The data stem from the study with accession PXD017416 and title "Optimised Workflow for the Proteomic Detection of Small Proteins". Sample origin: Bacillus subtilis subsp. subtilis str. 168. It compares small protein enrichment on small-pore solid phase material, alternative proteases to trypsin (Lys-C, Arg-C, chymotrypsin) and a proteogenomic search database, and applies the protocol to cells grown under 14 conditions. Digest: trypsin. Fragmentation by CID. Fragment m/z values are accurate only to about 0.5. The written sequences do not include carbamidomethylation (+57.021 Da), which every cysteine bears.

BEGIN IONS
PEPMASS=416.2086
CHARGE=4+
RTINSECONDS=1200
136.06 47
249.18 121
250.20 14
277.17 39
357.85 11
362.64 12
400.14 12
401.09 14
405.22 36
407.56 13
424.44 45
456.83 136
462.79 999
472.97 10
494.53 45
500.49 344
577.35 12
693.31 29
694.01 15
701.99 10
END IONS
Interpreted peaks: a(2) 249.18; b(2) 277.17; y(10)+++ 405.22; y(11)+++ 424.44; y(12)+++ 462.79; y(13)+++ 500.49
Possible sequences:
  YLN[Deamidated]GERVDHDTTIK | very likely, 85%
  something unlisted | long shot, 15%
Formula: C71H112N20O26
Monoisotopic mass: 1660.8057 Da
Share of listed intensity explained: 81%
Species: Bacillus subtilis
Precursor neutral mass: 1660.805 Da
Order not fixed by the main ion series: E5-K14